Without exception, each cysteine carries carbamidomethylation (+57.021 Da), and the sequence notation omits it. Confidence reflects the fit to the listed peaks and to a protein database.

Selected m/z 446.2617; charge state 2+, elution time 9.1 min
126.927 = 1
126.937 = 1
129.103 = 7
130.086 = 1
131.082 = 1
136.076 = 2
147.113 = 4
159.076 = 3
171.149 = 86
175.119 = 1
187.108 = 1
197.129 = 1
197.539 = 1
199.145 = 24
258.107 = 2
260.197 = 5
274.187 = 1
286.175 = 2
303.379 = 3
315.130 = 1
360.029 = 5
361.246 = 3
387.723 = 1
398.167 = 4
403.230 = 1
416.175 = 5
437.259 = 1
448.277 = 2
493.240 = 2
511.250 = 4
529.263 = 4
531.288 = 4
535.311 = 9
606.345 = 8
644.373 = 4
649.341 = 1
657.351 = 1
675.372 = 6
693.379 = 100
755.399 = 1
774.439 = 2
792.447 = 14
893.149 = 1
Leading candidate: VVSASSTLK
P(correct): 0.99
Mods: none
Chemical formula: C38H70N10O14
Theoretical neutral mass: 890.5073 Da
Mass error: +1.7 ppm
Cleavages seen: 8 of 8
From protein: Uncharacterized protein (AWC38_SpisGene12549, A0A2B4S1I0)
Location: 145-153
Organism: Stylophora pistillata
Order taken from the database: none
Labelled peaks: y1-H2O (129.10), y1-NH3 (130.09), internal SA-CO (131.08), y1 (147.11), internal SA (159.08), a2 (171.15), internal VS (187.11), b2 (199.15), y2 (260.20), b3 (286.18), y3 (361.25), y8-H2O(2+) (387.72), prec-H2O(2+) (437.26), y4 (448.28), y5 (535.31), y6 (606.35), y7-H2O (675.37), y7 (693.38), y8-H2O (774.44), y8 (792.45)

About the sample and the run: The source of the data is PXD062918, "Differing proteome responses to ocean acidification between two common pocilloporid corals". Taxon: Stylophora pistillata. The study asks how two pocilloporid corals, Stylophora pistillata and Pocillopora damicornis, adjust their proteomes to ocean acidification. Colonies were kept for about two months in seawater at control (~480 ppm), moderate (~940 ppm) or high (~2800 ppm) pCO2, and whole-body tissue was analysed by label-free quantitative proteomics with three or more replicates per species and treatment. Conditions of this sample: material: whole body tissue; treatment: seawater pCO2 ~940 ppm; time: 62 days; medium: seawater at 28 C; method: Q Exactive HF, label-free. Digestion protease: trypsin. Fragmentation mode: HCD.